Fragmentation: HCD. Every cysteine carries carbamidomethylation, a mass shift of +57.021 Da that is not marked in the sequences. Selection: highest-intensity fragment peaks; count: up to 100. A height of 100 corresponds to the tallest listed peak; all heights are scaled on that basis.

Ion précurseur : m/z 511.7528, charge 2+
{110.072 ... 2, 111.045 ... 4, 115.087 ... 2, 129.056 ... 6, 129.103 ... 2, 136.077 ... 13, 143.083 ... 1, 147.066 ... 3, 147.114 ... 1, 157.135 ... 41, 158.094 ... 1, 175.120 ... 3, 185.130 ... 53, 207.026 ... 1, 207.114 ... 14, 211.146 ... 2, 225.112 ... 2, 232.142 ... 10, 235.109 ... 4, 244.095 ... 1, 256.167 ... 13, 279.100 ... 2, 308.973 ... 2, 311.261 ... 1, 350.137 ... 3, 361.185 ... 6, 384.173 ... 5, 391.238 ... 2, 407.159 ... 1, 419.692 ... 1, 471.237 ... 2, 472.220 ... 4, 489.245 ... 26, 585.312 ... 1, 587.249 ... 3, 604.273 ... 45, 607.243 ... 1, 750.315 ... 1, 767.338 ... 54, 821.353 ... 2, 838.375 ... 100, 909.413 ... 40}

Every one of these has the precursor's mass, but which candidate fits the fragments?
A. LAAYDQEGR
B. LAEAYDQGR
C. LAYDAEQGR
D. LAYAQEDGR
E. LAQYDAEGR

Choice A, LAAYDQEGR.

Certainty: 99%
Peak assignments:
115.087: AA-CO internal
136.077: immonium Y
143.083: AA internal
157.135: a2
158.094: y1-NH3
175.120: y1
185.130: b2
207.114: AY-CO internal
232.142: y2
235.109: AY internal
244.095: DQ internal
256.167: b3
279.100: YD internal
350.137: AYD internal
361.185: y3
384.173: y6^2
407.159: YDQ internal
419.692: y7^2
471.237: y4-H2O
472.220: y4-NH3
489.245: y4
587.249: y5-NH3
604.273: y5
750.315: y6-NH3
767.338: y6
821.353: y7-NH3
838.375: y7
909.413: y8